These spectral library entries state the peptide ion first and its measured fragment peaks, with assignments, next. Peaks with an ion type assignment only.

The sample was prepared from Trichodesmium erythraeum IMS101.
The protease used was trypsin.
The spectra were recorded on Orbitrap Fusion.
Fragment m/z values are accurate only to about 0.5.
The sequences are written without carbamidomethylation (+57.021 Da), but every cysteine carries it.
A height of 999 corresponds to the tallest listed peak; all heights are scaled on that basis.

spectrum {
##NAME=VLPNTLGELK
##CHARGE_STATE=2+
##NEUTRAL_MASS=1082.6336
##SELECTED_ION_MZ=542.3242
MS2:
871.5 999 = y8
854.4 66 = y8-NH3
853.4 62 = y8-H2O
775.4 210 = y7 iso1
774.4 595 = y7
758.4 44 = y7-NH3 iso1
757.4 148 = y7-NH3
756.4 81 = y7-H2O
661.4 148 = y6 iso1
660.4 416 = y6
643.4 34 = y6-NH3
560.3 59 = y5 iso1
559.4 227 = y5
447.3 87 = y4 iso1
446.2 336 = y4
436.2 575 = y8++
427.2 193 = y8-H2O++
371.3 35 = y3-H2O
260.2 232 = y2
213.2 147 = b2
185.2 618 = a2
147.1 116 = y1
129.2 73 = y1-H2O
}
Match confidence: 99%